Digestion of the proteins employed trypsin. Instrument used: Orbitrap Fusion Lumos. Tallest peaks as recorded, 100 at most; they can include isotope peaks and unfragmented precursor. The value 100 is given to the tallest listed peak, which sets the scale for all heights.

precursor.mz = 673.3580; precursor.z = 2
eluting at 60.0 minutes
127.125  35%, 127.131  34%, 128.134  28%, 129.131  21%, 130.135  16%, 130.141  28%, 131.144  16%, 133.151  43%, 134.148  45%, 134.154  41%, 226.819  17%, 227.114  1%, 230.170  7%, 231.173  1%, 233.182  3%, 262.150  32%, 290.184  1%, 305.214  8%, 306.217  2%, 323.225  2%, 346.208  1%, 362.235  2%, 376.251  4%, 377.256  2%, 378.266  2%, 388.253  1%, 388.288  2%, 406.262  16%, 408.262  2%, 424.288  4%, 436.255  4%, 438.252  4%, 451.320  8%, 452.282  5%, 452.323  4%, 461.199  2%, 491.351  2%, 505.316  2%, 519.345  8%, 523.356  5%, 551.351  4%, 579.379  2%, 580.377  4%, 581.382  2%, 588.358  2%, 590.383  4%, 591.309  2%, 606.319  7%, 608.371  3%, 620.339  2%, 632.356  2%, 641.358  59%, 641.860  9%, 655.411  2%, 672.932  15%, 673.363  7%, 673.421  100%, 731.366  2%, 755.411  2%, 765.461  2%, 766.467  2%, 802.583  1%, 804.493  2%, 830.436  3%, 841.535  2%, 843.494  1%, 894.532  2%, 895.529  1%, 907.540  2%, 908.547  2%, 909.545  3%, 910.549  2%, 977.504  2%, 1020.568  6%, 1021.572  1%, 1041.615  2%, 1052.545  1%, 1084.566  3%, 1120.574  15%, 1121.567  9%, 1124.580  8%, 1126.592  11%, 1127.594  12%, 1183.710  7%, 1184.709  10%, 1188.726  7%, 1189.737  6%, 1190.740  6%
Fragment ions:
262.150	y2
591.309	y5
452.282	b1
551.351	b2
608.371	b3
755.411	b4
1084.566	b7
461.199	y4-NH3
731.366	y7-CH4SO
830.436	y8-CH4SO
804.493	b5-CH4SO
1020.568	b7-CH4SO
424.288	a1
523.356	a2
580.377	a3
641.358	precursor-CH4SO 2+
673.363	precursor 2+
305.214	tag ion
127.125	reporter
127.131	reporter
128.134	reporter
129.131	reporter
130.135	reporter
130.141	reporter
131.144	reporter
133.151	reporter
134.148	reporter
134.154	reporter
306.217	tag ion iso1
581.382	a3 iso1
641.860	precursor-CH4SO 2+ iso1
1021.572	b7-CH4SO iso1
Ranked matches:
1. (tmtpro)-FVGM(ox)LTDSR, 0.98
Modifications: a TMTpro tag on the N-terminus and oxidation on M4 | Formula: C52[13C]7H97N13[15N]2O18S | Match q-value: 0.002 | Order taken from the database: L5-D7, S8-R9